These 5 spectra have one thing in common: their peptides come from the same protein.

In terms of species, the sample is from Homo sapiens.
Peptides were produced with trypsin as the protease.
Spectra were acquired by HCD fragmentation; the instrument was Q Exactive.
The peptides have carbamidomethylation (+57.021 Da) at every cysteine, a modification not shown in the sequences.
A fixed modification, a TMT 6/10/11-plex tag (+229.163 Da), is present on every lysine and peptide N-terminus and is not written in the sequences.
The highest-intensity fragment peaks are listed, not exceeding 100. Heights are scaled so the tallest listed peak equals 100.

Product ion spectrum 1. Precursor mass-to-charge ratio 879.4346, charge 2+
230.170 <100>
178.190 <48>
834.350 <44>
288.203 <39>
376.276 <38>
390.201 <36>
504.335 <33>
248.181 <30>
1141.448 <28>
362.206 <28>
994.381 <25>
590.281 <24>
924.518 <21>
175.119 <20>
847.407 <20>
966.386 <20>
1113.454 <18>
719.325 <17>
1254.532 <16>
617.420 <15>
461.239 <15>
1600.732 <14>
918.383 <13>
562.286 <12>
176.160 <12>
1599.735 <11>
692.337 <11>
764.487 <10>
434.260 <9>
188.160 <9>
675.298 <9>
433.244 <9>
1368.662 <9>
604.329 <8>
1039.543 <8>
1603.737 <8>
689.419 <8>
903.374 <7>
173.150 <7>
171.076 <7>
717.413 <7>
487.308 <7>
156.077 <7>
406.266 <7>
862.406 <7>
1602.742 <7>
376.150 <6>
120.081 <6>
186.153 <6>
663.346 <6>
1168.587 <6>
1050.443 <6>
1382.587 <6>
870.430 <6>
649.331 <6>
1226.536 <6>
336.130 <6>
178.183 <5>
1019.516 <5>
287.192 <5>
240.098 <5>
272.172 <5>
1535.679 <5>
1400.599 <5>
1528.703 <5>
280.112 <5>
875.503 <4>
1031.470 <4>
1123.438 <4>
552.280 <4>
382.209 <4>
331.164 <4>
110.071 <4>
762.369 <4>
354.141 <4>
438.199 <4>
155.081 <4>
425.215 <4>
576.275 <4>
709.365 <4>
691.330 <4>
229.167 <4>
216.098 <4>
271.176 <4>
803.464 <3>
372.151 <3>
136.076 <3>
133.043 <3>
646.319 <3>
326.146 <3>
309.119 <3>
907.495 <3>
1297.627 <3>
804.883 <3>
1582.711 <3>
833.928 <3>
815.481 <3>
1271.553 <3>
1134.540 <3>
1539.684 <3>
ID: CAEEN(+0.98)CFIQK - confident
Peak annotations: 230.170 whole tag, 834.350 b(5), 376.276 y(1), 390.201 b(1), 504.335 y(2), 1141.448 b(7), 362.206 a(1), 994.381 b(6), 590.281 b(3), 924.518 y(5), 966.386 a(6), 1113.454 a(7), 719.325 b(4), 1254.532 b(8), 617.420 y(3), 461.239 b(2), 562.286 a(3), 764.487 y(4), 433.244 a(2), 1368.662 y(9), 1039.543 y(6), 487.308 y(2)-NH3, 120.081 imm F, 1168.587 y(7), 1382.587 b(9), 870.430 p-H2O(2+), 1226.536 a(8), 1123.438 b(7)-H2O, 691.330 a(4), 133.043 imm C(cam), 907.495 y(5)-NH3, 1297.627 y(8)

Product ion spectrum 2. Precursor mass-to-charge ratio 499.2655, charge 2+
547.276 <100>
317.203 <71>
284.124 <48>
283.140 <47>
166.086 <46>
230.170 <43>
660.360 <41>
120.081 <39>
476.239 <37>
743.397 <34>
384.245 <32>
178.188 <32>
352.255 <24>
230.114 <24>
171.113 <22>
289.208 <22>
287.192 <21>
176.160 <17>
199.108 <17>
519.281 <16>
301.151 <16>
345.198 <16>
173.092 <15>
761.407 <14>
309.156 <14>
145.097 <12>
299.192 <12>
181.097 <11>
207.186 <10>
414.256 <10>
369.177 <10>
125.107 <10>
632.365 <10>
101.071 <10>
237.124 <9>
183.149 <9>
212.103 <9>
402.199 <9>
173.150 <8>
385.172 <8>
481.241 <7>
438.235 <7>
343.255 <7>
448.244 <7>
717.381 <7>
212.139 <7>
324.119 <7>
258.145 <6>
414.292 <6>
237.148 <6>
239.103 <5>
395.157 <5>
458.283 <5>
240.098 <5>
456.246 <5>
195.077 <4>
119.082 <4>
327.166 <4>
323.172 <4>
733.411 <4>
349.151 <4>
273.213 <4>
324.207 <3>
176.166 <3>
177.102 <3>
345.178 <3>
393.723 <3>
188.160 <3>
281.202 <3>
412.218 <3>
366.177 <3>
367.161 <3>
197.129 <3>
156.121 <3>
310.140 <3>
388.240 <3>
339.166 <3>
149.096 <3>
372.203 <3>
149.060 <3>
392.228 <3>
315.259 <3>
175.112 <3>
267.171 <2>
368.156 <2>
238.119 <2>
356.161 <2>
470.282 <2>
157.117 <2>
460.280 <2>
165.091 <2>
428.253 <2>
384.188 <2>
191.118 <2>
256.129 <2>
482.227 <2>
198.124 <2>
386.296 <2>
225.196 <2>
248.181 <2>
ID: DMALTAF - probable
Peak annotations: 547.276 b(3), 317.203 a(1), 166.086 y(1), 230.170 whole tag, 660.360 b(4), 120.081 imm F, 476.239 b(2), 743.397 b(5)-H2O, 519.281 a(3), 345.198 b(1), 761.407 b(5), 632.365 a(4), 237.124 y(2), 448.244 a(2), 733.411 a(5)

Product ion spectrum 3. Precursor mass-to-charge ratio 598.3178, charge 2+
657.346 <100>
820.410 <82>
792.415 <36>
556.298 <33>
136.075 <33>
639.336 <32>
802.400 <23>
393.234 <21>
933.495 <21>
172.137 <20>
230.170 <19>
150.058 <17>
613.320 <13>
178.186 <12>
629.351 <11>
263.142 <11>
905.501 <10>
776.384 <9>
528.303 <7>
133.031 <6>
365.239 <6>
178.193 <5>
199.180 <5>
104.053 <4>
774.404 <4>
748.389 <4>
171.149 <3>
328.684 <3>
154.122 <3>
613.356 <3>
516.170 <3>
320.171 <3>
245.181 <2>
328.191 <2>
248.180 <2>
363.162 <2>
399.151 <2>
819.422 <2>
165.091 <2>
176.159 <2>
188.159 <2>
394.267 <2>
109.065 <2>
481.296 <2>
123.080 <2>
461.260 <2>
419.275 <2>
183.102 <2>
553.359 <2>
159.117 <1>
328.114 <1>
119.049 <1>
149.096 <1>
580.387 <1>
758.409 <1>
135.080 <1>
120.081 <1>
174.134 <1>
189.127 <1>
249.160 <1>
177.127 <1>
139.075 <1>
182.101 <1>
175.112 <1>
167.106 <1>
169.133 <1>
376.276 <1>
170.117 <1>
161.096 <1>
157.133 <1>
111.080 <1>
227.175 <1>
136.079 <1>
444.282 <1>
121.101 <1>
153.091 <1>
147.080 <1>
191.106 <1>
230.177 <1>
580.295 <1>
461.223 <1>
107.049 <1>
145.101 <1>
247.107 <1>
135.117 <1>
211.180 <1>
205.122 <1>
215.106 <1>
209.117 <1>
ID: YYTYLIM - confident
Peak annotations: 657.346 b(3), 820.410 b(4), 792.415 a(4), 556.298 b(2), 136.075 imm Y, 639.336 b(3)-H2O, 802.400 b(4)-H2O, 393.234 b(1), 933.495 b(5), 230.170 whole tag, 150.058 y(1), 629.351 a(3), 263.142 y(2), 905.501 a(5), 528.303 a(2), 365.239 a(1), 199.180 int(LI-CO), 104.053 imm M, 227.175 int(LI)

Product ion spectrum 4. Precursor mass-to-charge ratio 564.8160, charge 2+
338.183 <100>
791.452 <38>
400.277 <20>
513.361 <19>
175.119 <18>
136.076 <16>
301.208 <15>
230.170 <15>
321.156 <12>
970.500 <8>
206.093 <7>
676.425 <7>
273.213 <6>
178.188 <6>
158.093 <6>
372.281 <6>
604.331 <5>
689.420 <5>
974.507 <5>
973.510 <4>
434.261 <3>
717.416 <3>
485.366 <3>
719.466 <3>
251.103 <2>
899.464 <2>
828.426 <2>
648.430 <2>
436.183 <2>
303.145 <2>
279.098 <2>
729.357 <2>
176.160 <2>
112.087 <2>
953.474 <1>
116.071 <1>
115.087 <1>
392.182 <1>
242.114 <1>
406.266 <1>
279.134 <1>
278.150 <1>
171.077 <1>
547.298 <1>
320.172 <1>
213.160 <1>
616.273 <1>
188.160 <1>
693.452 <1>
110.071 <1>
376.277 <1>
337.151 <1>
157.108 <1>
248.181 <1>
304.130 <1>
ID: AVLYN(+0.98)YR - confident
Peak annotations: 338.183 y(2), 791.452 b(5), 400.277 b(2), 513.361 b(3), 175.119 y(1), 136.076 imm Y, 301.208 b(1), 230.170 whole tag, 321.156 y(2)-NH3, 676.425 b(4), 273.213 a(1), 158.093 y(1)-NH3, 372.281 a(2), 485.366 a(3), 251.103 int(YN(+0.98)-CO), 828.426 y(6), 648.430 a(4), 436.183 y(3)-NH3, 279.098 int(YN(+0.98)), 729.357 y(5), 112.087 imm R-NH3, 392.182 int(LYN(+0.98)), 320.172 y(2)-H2O, 213.160 int(VL), 616.273 y(4), 157.108 y(1)-H2O

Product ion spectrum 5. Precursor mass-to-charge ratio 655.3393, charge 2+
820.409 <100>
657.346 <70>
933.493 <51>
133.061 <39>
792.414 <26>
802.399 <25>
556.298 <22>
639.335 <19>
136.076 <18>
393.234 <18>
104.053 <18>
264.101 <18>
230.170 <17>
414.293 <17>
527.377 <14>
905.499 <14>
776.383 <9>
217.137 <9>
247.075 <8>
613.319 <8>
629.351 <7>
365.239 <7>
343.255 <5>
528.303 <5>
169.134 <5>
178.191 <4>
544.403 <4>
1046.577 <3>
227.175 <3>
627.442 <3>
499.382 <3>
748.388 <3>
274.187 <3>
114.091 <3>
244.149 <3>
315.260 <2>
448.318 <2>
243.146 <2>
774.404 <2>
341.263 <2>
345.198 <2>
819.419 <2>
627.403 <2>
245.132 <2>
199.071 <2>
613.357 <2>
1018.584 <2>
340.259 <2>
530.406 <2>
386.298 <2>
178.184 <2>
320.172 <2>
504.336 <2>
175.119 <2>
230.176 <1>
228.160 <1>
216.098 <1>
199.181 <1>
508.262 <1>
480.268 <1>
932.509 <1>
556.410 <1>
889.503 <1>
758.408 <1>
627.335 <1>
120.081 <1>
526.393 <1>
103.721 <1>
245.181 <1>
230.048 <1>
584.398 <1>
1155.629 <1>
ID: YYTYLIMN - confident
Peak annotations: 820.409 b(4), 657.346 b(3), 933.493 b(5), 133.061 y(1), 792.414 a(4), 802.399 b(4)-H2O, 556.298 b(2), 639.335 b(3)-H2O, 136.076 imm Y, 393.234 b(1), 104.053 imm M, 264.101 y(2), 230.170 whole tag, 905.499 a(5), 217.137 int(IM-CO), 247.075 y(2)-NH3, 629.351 a(3), 365.239 a(1), 528.303 a(2), 1046.577 b(6), 227.175 int(LI), 245.132 int(IM), 1018.584 a(6), 199.181 int(LI-CO)

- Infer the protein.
  Complement C3 (C3, P01024).